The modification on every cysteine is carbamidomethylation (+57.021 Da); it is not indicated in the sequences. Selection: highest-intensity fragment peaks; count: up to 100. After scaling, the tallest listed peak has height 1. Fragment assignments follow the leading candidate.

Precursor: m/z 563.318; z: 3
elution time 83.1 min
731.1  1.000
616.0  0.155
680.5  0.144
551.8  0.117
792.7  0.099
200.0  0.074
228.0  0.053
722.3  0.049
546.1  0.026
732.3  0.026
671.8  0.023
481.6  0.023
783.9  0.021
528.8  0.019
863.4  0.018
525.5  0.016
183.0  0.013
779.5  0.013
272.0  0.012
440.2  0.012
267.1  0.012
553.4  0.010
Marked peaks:
616.0 y10++
680.5 y11++ +E
731.1 y12++ +T
228.0 b2+ +NL
200.0 a2+
Plausible peptides: {"NLTEPELYAQLIKR": "60%"}
Precursor neutral mass: 1686.932 Da

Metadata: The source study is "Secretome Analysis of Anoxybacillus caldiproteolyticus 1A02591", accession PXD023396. The material is from Thermaerobacillus caldiproteolyticus. Sample details: strain: 1A02591; material: culture supernatant (secretome); medium: casein medium (0.3% casein, 0.2% yeast extract, artificial seawater, pH 7.5); time: 12 h growth at 55°C; extract: TCA/acetone precipitated proteins, trypsin digest; genome: JAEILW000000000. The digest was prepared with trypsin. Note that the data were acquired on LTQ Orbitrap Elite with CID fragmentation. MS2 resolution: low (0.5 m/z tolerance).